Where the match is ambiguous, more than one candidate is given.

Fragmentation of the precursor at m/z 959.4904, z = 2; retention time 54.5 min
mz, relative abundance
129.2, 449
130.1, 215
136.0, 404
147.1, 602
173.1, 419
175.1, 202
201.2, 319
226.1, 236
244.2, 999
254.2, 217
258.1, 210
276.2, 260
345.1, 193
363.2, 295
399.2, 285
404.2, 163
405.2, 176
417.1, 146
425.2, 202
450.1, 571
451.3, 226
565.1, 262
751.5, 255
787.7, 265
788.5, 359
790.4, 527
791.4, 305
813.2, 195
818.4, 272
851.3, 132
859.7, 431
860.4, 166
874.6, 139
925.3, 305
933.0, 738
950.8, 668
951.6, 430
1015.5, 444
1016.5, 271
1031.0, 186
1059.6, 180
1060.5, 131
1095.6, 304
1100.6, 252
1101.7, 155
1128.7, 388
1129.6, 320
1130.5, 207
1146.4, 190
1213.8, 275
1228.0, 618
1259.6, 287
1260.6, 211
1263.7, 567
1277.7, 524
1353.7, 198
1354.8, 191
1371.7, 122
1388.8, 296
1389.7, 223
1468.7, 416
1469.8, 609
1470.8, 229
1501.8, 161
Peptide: SLSELESLRLPQDSSEK (firm, 99%)
PTMs: none
Chemical formula: C80H136N22O32
Theoretical neutral mass: 1916.9691 Da
Mass error: -1.5 ppm
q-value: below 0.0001
Stretches of unproven order: S1-L2, S3-E4, S7-L8, P11-Q12
Assigned peaks:
- 129.2: y1-18
- 147.1: y1
- 173.1: a2
- 201.2: b2
- 258.1: y2-18
- 276.2: y2
- 345.1: y3-18
- 363.2: y3
- 399.2: b4-18
- 417.1: b4
- 450.1: y4
- 451.3: y4+i
- 565.1: y5 or b10^2
- 751.5: y13^2
- 790.4: y7
- 791.4: y7+i
- 859.7: y15^2 or b8
- 950.8: precursor-18^2
- 1015.5: b9
- 1016.5: b9+i
- 1059.6: y9
- 1060.5: y9+i
- 1100.6: a10
- 1128.7: b10
- 1129.6: b10+i
- 1259.6: y11
- 1260.6: y11+i
- 1353.7: b12
- 1354.8: b12+i
- 1371.7: y12-17
- 1388.8: y12
- 1389.7: y12+i
- 1468.7: b13
- 1501.8: y13

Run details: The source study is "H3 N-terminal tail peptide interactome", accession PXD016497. Derived from Xenopus laevis. The digest was prepared with trypsin. Mass spectrometer Orbitrap Fusion, fragmentation HCD. The fragment scans are low resolution (about ±0.5 m/z).